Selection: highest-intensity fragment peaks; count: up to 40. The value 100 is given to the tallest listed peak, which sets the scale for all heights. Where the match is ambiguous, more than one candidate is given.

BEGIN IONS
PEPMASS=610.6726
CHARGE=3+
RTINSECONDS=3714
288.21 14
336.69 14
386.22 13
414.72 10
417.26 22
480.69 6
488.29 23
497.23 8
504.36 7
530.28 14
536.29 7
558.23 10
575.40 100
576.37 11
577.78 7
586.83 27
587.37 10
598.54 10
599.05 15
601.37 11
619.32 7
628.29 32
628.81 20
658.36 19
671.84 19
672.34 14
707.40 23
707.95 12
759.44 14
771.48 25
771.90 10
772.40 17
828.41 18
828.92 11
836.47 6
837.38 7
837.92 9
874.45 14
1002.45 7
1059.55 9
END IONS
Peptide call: (+304.21)-AGAAPVGQDTGLAEIR (confidence 0.99)
Molecular formula: C72[13C]7H133N21[15N]2O26
Calculated monoisotopic mass: 1828.9968 Da
Precursor error: -0.4 ppm
Explained intensity: 69%
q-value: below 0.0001
Protein: Phosphomannomutase (KY5_3193c, A0A291Q924)
Location: 113-128
Taxon: Streptomyces formicae
Measured neutral mass: 1828.996 Da
Peak annotations: 288.21 = y2 | 417.26 = y3 | 488.29 = y4 | 504.36 = b3 | 530.28 = y10^2 | 536.29 = b9^2 | 575.40 = b4 | 576.37 = b4 13C | 577.78 = b10-H2O^2 | 586.83 = b10^2 | 601.37 = y5 | 619.32 = y12-H2O^2 | 628.29 = y12^2 | 658.36 = y6 | 671.84 = b12^2 | 707.40 = b13^2 | 759.44 = y7 | 771.48 = b6 | 771.90 = b14^2 | 828.92 = b15^2 | 874.45 = y8 | 1002.45 = y9 | 1059.55 = y10

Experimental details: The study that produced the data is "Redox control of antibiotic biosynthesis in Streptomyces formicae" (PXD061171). In terms of species, the sample is from Streptomyces formicae. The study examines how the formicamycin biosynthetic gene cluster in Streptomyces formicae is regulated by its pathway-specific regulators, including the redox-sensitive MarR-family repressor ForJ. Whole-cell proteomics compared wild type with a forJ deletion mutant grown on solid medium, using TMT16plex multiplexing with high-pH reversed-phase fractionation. The enzyme used for digestion was trypsin. Tandem mass spectra were obtained on Orbitrap Eclipse by means of CID fragmentation. Fragment m/z values are accurate only to about 0.5.